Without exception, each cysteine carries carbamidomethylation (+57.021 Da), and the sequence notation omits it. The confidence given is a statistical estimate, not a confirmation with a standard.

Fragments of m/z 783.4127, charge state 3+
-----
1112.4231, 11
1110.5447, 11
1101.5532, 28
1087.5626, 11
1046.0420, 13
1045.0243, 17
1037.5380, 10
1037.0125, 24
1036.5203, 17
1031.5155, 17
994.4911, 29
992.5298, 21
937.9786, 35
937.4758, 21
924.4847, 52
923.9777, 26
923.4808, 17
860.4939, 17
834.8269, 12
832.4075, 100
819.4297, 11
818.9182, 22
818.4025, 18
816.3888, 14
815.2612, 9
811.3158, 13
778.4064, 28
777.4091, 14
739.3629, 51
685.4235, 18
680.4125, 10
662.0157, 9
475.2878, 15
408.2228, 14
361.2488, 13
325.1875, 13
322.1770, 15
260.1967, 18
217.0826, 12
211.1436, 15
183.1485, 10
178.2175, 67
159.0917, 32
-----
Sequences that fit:
1. GGMRRFICPLTGMWPINTLK - high
Molecular formula: C105H170N30O25S3 | Monoisotopic mass: 2347.2116 Da | Error: +2.0 ppm | Matched intensity: 45% | Bond coverage: 6 of 19 | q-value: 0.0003 | Order not fixed by the main ion series: G1-M13, P15-I16
Peak labels:
260.1967	y2
361.2488	y3
475.2878	y4
685.4235	y6
739.3629	b13++
832.4075	b14++
937.4758	b16++
994.4911	b17++
1045.0243	b18++
1101.5532	b19++
1036.5203	b18-NH3++
777.4091	precursor-H2O+++
325.1875	internal PIN
159.0917	immonium W
937.9786	b16++ isotope

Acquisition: The biological material was derived from Macaca mulatta. Aged female rhesus monkeys received a cortical injury to the hand area of primary motor cortex and were given intravenous vehicle (PBS) or mesenchymal stromal cell-derived extracellular vesicles; brain tissue, CSF and plasma proteomes were profiled over time. These runs are depleted plasma collected 14 days after injury, before the second infusion, from six monkeys. Experimental condition: material: depleted plasma; health: cortical injury of primary motor cortex; time: 14 days after injury (before second infusion). The proteins had been digested by trypsin. Acquired on Orbitrap Fusion Lumos with HCD.